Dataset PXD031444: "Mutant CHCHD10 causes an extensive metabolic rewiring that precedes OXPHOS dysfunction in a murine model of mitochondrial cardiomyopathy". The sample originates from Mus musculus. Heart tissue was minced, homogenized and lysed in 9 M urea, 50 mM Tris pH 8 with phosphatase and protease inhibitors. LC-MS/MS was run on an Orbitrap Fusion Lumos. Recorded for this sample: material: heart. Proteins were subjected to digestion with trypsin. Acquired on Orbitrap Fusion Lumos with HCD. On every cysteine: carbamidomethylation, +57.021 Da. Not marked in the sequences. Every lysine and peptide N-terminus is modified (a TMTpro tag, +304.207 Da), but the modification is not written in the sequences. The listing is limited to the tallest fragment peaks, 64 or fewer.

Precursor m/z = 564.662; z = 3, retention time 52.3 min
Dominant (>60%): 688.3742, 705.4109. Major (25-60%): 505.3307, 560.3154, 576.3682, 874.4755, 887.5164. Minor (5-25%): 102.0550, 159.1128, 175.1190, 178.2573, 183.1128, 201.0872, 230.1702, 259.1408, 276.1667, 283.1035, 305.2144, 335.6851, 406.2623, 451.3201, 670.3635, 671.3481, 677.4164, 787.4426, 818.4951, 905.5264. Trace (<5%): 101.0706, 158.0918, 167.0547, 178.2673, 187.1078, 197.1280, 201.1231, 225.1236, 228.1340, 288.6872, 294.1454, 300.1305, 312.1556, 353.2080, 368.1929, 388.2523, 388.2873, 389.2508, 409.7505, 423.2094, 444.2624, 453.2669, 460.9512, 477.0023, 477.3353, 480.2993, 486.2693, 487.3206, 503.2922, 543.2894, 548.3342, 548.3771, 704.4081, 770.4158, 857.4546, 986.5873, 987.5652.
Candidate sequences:
1. TVAELSVQGNLTR [99%]
Modifications: only the fixed ones
Molecular formula: C66[13C]7H127N19[15N]2O24
Calculated monoisotopic mass: 1690.9538 Da
Matched intensity: 86%
Bonds covered: 12 of 12
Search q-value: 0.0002
From protein: Obscurin (Obscn, A2AAJ9)
Taxon: Mus musculus
Labelled peaks: 101.0706 Imm-Q; 102.0550 Imm-E; 158.0918 y1-NH3; 159.1128 int(SV-CO); 175.1190 y1; 183.1128 int(LS-H2O); 187.1078 int(SV); 201.0872 int(AE); 201.1231 int(LS); 228.1340 int(VQ); 259.1408 y2-NH3; 276.1667 y2; 300.1305 int(QGN); 305.2144 intact tag; 335.6851 y6-H2O++; 389.2508 y3; 406.2623 b1; 477.3353 a2; 486.2693 y4-NH3; 487.3206 b2-H2O; 503.2922 y4; 505.3307 b2; 543.2894 y5-NH3; 548.3771 a3; 560.3154 y5; 576.3682 b3; 670.3635 y6-H2O; 671.3481 y6-NH3; 677.4164 a4; 688.3742 y6; 705.4109 b4; 770.4158 y7-NH3; 787.4426 y7; 818.4951 b5; 857.4546 y8-NH3; 874.4755 y8; 887.5164 b6-H2O; 905.5264 b6; 986.5873 b7-H2O; 987.5652 y9